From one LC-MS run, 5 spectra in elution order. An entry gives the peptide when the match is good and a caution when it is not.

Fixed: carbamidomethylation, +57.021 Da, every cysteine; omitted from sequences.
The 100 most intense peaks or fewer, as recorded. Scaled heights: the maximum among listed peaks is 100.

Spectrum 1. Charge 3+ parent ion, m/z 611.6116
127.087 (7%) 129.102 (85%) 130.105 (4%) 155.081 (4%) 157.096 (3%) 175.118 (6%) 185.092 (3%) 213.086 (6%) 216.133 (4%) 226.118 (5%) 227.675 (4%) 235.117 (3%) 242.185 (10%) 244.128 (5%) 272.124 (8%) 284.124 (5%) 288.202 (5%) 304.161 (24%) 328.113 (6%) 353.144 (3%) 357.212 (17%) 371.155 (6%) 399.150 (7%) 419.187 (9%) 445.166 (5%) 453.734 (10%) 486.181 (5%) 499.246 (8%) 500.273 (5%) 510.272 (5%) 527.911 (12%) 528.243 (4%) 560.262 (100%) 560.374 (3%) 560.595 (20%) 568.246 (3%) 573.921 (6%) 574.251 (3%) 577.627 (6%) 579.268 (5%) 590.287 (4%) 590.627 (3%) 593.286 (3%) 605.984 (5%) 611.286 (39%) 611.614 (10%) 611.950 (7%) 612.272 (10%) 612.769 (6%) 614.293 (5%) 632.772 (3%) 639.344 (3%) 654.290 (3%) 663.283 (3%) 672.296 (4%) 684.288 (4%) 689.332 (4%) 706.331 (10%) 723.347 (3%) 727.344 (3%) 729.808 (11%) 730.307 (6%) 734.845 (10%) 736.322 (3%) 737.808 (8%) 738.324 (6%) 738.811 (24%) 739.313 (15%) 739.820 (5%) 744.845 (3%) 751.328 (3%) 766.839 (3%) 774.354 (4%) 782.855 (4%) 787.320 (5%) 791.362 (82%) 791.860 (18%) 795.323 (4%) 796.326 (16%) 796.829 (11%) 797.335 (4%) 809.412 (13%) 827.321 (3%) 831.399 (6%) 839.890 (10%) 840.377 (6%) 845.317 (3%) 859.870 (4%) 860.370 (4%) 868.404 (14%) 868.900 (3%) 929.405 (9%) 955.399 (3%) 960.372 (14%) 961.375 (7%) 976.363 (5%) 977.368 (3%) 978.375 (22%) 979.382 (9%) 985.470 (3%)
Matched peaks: 175.118 is y1 +R; 304.161 is y2 +E; 419.187 is y3 +D; 978.375 is y7; 632.772 is y10++ +ASK; 738.811 is y12++ +PD; 796.326 is y13++ +D; 573.921 is y14+++ +K; 242.185 is b2 +IK; 357.212 is b3 +D; 960.372 is y7-H2O; 729.808 is y12-H2O++; 787.320 is y13-H2O++; 611.614 is p+++; 284.124 is int(PDA); 328.113 is int(DPD); 371.155 is int(PDAS); 399.150 is int(DPDA); 499.246 is int(PDASK); 574.251 is y14+++ M+1; 611.950 is p+++ M+1; 730.307 is y12-H2O++ M+1; 739.313 is y12++ M+1; 739.820 is y12++ M+2; 796.829 is y13++ M+1; 797.335 is y13++ M+2; 961.375 is y7-H2O M+1; 979.382 is y7 M+1
What it could be:
1. IKDPDASKPEDW(+31.99)DER (probable)

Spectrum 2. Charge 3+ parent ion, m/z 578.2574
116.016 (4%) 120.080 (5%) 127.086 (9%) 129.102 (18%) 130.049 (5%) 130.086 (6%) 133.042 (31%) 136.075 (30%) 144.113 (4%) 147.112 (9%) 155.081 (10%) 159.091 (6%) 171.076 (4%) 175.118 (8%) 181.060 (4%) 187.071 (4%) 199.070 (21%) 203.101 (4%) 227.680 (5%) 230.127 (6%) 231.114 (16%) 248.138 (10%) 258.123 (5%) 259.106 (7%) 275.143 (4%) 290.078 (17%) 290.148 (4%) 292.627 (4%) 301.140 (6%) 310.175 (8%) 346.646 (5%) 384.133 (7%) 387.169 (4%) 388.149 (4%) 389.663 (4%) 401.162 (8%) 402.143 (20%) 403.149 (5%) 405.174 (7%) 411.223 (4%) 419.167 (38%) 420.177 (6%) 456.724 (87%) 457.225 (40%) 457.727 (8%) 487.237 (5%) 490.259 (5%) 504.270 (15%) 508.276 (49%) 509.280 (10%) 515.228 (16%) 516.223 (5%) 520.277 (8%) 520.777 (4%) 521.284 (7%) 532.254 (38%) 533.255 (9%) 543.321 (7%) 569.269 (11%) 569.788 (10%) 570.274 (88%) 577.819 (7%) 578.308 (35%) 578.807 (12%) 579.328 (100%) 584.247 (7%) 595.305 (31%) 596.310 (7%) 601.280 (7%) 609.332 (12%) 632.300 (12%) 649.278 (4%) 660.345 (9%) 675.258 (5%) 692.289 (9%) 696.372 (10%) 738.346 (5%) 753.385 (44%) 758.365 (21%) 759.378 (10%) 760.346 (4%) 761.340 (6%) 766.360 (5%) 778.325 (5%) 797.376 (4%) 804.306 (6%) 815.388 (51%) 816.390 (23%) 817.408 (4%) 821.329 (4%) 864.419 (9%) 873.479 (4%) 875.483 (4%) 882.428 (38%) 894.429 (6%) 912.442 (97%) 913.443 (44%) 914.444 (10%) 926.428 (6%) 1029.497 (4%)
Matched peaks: 147.112 is y1 +K; 310.175 is y2 +Y; 411.223 is y3 +T; 508.276 is y4 +P; 595.305 is y5 +S; 758.365 is y6 +Y; 815.388 is y7 +G; 912.442 is y8 +P; 456.724 is y8++; 419.167 is b3 +CSK(+43.01); 532.254 is b4 +I; 692.289 is b5 +C; 346.646 is b5++; 821.329 is b6 +E; 129.102 is y1-H2O; 130.086 is y1-NH3; 490.259 is y4-H2O; 797.376 is y7-H2O; 894.429 is y8-H2O; 649.278 is y11-NH3++; 401.162 is b3-H2O; 402.143 is b3-NH3; 515.228 is b4-NH3; 675.258 is b5-NH3; 804.306 is b6-NH3; 133.042 is a1; 127.086 is int(PG-CO); 155.081 is int(PG); 290.078 is int(CE); 405.174 is int(PGYS); 136.075 is Imm-Y; 403.149 is b3-NH3 M+1; 457.225 is y8++ M+1; 457.727 is y8++ M+2; 509.280 is y4 M+1; 533.255 is b4 M+1; 596.310 is y5 M+1; 816.390 is y7 M+1; 913.443 is y8 M+1; 914.444 is y8 M+2
What it could be:
1. CSK(+43.01)ICEPGYSPTYK (possible)
2. (+43.01)-CSKICEPGYSPTYK (possible)
Localization is not certain.

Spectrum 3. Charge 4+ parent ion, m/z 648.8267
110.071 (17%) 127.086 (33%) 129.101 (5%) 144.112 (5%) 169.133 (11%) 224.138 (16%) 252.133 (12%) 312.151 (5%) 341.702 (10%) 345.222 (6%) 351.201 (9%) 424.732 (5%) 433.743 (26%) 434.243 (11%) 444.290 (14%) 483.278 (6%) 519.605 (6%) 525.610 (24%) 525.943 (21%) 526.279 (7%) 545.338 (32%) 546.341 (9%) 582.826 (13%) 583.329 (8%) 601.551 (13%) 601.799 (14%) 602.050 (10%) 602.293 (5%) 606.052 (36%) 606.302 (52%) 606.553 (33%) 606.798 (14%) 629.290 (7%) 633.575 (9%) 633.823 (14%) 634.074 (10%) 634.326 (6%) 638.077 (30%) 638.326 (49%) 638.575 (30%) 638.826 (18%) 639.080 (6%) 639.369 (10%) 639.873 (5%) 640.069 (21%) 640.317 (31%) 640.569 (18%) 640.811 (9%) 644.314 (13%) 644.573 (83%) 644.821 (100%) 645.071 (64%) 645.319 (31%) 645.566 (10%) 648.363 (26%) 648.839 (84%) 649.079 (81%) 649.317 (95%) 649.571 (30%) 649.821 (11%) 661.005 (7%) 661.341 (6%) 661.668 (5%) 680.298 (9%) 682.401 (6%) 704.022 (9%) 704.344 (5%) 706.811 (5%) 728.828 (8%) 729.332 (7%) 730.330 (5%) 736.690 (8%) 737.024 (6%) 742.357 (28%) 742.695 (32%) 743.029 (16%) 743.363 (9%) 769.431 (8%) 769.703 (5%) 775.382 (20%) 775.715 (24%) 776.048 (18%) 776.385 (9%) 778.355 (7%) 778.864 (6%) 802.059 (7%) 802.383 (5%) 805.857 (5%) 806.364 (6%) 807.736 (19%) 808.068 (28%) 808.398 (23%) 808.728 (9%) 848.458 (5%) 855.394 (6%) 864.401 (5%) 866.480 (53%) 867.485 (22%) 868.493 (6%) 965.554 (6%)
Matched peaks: 345.222 is y3 +VAR; 444.290 is y4 +V; 545.338 is y5 +T; 682.401 is y6 +H; 341.702 is y6++; 769.431 is y7 +S; 866.480 is y8 +P; 433.743 is y8++; 965.554 is y9 +V; 483.278 is y9++; 582.826 is y11++ +AQ; 639.369 is y12++ +L; 525.610 is y14+++ +CH; 661.005 is y17+++ +YKD; 704.022 is y18+++ +E; 742.357 is y19+++ +D; 775.382 is y20+++ +V; 807.736 is y21+++ +P; 606.052 is y21++++; 848.458 is y8-H2O; 424.732 is y8-H2O++; 252.133 is b2-NH3; 351.201 is b3-NH3; 805.857 is b13-NH3++; 855.394 is b14-NH3++; 144.112 is a1; 644.314 is p-H2O++++; 644.573 is p-NH3++++; 312.151 is int(PVD); 110.071 is Imm-H; 434.243 is y8++ M+1; 525.943 is y14+++ M+1; 526.279 is y14+++ M+2; 546.341 is y5 M+1; 583.329 is y11++ M+1; 606.302 is y21++++ M+1; 606.553 is y21++++ M+2; 606.798 is y21++++ M+3; 639.873 is y12++ M+1; 644.821 is p-NH3++++ M+1; 645.071 is p-NH3++++ M+2; 645.319 is p-NH3++++ M+3; 661.341 is y17+++ M+1; 742.695 is y19+++ M+1; 743.029 is y19+++ M+2; 743.363 is y19+++ M+3; 775.715 is y20+++ M+1; 776.048 is y20+++ M+2; 776.385 is y20+++ M+3; 806.364 is b13-NH3++ M+1; 808.068 is y21+++ M+1; 808.398 is y21+++ M+2; 808.728 is y21+++ M+3; 867.485 is y8 M+1; 868.493 is y8 M+2
What it could be:
1. K(+43.01)PVDEYKDCHLAQVPSHTVVAR (likely)

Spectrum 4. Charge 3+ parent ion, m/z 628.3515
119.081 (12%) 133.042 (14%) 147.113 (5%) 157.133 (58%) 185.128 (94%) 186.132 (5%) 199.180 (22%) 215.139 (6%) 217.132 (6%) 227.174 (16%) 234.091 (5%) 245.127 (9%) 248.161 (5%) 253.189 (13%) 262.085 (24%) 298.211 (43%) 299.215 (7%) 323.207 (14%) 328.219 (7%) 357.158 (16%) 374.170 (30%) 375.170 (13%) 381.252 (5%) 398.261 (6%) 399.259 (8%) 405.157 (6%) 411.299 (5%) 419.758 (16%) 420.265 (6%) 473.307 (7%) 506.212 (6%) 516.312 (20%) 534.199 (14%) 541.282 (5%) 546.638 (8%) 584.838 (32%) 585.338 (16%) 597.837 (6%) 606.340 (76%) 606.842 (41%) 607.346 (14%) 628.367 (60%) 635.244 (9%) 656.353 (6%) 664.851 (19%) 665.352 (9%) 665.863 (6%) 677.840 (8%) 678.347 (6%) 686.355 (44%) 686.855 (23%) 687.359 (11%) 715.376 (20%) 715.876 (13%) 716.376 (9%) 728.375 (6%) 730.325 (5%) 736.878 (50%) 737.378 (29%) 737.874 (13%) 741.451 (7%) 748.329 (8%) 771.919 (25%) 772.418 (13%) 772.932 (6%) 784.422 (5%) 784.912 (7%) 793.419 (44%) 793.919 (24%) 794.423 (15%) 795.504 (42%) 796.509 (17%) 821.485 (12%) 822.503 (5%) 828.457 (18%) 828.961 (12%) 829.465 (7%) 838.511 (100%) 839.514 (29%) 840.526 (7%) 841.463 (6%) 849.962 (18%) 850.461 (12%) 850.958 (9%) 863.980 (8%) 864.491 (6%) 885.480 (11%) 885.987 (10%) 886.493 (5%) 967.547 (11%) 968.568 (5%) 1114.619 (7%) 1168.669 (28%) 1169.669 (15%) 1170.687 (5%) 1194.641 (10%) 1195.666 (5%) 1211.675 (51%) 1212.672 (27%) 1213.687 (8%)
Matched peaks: 147.113 is y1 +K; 248.161 is y2 +T; 516.312 is y4 +PK(+43.01); 741.451 is y6 +PK; 838.511 is y7 +P; 419.758 is y7++; 967.547 is y8 +E; 1114.619 is y9 +F; 1211.675 is y10 +P; 606.340 is y10++; 686.355 is y11++ +C; 736.878 is y12++ +T; 793.419 is y13++ +L; 849.962 is y14++ +I; 885.480 is y15++ +A; 185.128 is b2 +IA; 298.211 is b3 +I; 411.299 is b4 +L; 821.485 is y7-NH3; 1194.641 is y10-NH3; 677.840 is y11-NH3++; 784.422 is y13-H2O++; 784.912 is y13-NH3++; 157.133 is a2; 199.180 is int(IL-CO); 215.139 is int(LT); 217.132 is int(PF-CO); 227.174 is int(IL); 234.091 is int(TC-CO); 245.127 is int(PF); 262.085 is int(TC); 323.207 is int(PPK); 328.219 is int(ILT); 357.158 is int(LTC-H2O); 374.170 is int(PFE); 375.170 is int(LTC); 399.259 is int(AILT); 405.157 is int(CPF); 534.199 is int(CPFE); 133.042 is Imm-C(cam); 186.132 is b2 M+1; 299.215 is b3 M+1; 606.842 is y10++ M+1; 607.346 is y10++ M+2; 678.347 is y11-NH3++ M+1; 686.855 is y11++ M+1; 687.359 is y11++ M+2; 737.378 is y12++ M+1; 737.874 is y12++ M+2; 793.919 is y13++ M+1; 794.423 is y13++ M+2; 839.514 is y7 M+1; 850.461 is y14++ M+1; 850.958 is y14++ M+2; 885.987 is y15++ M+1; 886.493 is y15++ M+2; 1212.672 is y10 M+1
What it could be:
1. IAILTCPFEPPKPK(+43.01)TK (likely)
2. IAILTCPFEPPK(+43.01)PKTK (unlikely)
Localization is not certain.

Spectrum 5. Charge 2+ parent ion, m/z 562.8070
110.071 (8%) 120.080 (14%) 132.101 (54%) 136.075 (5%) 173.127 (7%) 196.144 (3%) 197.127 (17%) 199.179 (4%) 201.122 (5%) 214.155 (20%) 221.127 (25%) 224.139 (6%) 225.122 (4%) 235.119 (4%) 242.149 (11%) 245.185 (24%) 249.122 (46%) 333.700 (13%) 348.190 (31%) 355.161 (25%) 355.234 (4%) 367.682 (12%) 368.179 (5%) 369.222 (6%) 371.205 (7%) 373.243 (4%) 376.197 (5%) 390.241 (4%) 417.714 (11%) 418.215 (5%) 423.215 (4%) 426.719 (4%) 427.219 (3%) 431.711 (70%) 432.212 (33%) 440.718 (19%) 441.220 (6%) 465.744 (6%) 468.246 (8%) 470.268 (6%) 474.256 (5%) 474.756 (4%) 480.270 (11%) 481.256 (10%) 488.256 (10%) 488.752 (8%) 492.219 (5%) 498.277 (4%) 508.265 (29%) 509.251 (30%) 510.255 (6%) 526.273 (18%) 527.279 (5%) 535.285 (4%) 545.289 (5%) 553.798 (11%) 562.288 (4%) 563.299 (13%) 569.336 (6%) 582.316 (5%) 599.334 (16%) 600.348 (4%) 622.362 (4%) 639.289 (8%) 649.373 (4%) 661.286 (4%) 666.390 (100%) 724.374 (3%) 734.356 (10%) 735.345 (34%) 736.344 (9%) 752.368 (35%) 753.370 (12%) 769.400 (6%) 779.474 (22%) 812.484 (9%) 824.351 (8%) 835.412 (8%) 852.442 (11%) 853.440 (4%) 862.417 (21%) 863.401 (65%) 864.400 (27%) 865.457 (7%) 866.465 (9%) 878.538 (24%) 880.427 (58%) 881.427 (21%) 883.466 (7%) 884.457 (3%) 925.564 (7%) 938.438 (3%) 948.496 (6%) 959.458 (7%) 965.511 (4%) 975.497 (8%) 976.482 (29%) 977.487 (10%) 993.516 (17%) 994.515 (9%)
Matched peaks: 132.101 is y1 +I; 245.185 is y2 +L; 373.243 is y3 +Q; 599.334 is y5 +PE; 883.466 is y7 +FH; 242.149 is b2 +QL; 526.273 is b4 +FH; 752.368 is b6 +PE; 880.427 is b7 +Q; 440.718 is b7++; 993.516 is b8 +L; 355.234 is y3-H2O; 582.316 is y5-NH3; 865.457 is y7-H2O; 224.139 is b2-H2O; 225.122 is b2-NH3; 371.205 is b3-H2O; 508.265 is b4-H2O; 509.251 is b4-NH3; 734.356 is b6-H2O; 735.345 is b6-NH3; 367.682 is b6-H2O++; 368.179 is b6-NH3++; 862.417 is b7-H2O; 863.401 is b7-NH3; 431.711 is b7-H2O++; 975.497 is b8-H2O; 976.482 is b8-NH3; 488.256 is b8-H2O++; 214.155 is a2; 498.277 is a4; 724.374 is a6; 965.511 is a8; 553.798 is p-H2O++; 235.119 is int(HP); 355.161 is int(PEQ); 468.246 is int(PEQL); 492.219 is int(HPEQ); 110.071 is Imm-H; 120.080 is Imm-F; 432.212 is b7-H2O++ M+1; 441.220 is b7++ M+1; 510.255 is b4-NH3 M+1; 527.279 is b4 M+1; 736.344 is b6-NH3 M+1; 753.370 is b6 M+1; 864.400 is b7-NH3 M+1; 881.427 is b7 M+1; 977.487 is b8-NH3 M+1; 994.515 is b8 M+1
What it could be:
1. QLFHPEQLI (possible)
2. QIFHPEQLI (possible)
The sequence fits with Ile and with Leu.

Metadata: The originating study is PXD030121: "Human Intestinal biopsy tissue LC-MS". Sample: Homo sapiens. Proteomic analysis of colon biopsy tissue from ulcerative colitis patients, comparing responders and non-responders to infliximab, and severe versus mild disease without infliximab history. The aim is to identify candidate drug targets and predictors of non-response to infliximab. Conditions of this sample: material: colon biopsy tissue; clinical group: severe ulcerative colitis; treatment: none (no infliximab history). Proteins were cut into peptides with trypsin. MS2 spectra: HCD, acquired on Orbitrap Exploris 480.